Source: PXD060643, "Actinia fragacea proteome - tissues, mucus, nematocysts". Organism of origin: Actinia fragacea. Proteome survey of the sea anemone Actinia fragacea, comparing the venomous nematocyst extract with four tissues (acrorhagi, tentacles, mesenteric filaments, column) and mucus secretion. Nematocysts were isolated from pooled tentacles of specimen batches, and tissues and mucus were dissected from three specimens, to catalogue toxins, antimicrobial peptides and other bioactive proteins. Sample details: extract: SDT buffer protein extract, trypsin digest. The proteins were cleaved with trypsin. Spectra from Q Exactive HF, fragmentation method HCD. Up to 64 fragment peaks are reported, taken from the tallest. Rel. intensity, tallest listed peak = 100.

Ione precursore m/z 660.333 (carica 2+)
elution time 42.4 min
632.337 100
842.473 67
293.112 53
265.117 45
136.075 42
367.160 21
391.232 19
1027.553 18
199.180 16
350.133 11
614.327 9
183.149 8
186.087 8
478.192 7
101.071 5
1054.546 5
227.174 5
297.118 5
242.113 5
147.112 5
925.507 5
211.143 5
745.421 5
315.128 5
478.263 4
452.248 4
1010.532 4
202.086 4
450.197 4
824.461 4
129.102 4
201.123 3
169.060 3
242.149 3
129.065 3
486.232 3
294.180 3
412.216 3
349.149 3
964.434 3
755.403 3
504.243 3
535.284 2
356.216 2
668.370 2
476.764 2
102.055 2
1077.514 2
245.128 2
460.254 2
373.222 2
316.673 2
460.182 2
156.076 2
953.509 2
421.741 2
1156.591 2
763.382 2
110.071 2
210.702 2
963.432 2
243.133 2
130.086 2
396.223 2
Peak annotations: 147.11 is y1 +K, 294.18 is y2 +F, 391.23 is y3 +P, 478.26 is y4 +S, 535.28 is y5 +G, 632.34 is y6 +P, 316.67 is y6^2, 745.42 is y7 +I, 842.47 is y8 +P, 421.74 is y8^2, 1027.55 is y10 +GQ, 1156.59 is y11 +E, 293.11 is b2 +YE, 350.13 is b3 +G, 478.19 is b4 +Q, 129.10 is y1-18, 130.09 is y1-17, 373.22 is y3-18, 460.25 is y4-18, 614.33 is y6-18, 824.46 is y8-18, 953.51 is y9-17, 476.76 is y9-18^2, 1010.53 is y10-17, 460.18 is b4-18, 265.12 is a2, 450.20 is a4, 183.15 is internal PI-28, 186.09 is internal GQ, 211.14 is internal PI, 242.11 is internal PGS, 245.13 is internal PF, 297.12 is internal EGQ-18, 315.13 is internal EGQ, 396.22 is internal GQPI, 452.25 is internal PIPGS, 486.23 is internal PGSPF, 101.07 is imm(Q), 102.06 is imm(E), 136.08 is imm(Y)
Leading candidate: YEGQPIPGSPFK, probability 99%
Formula: C62H90N14O18 | Calculated monoisotopic mass: 1318.6558 Da | Bond coverage: 11 of 11 | Observed mass: 1318.651 Da | Order not fixed by the main ion series: none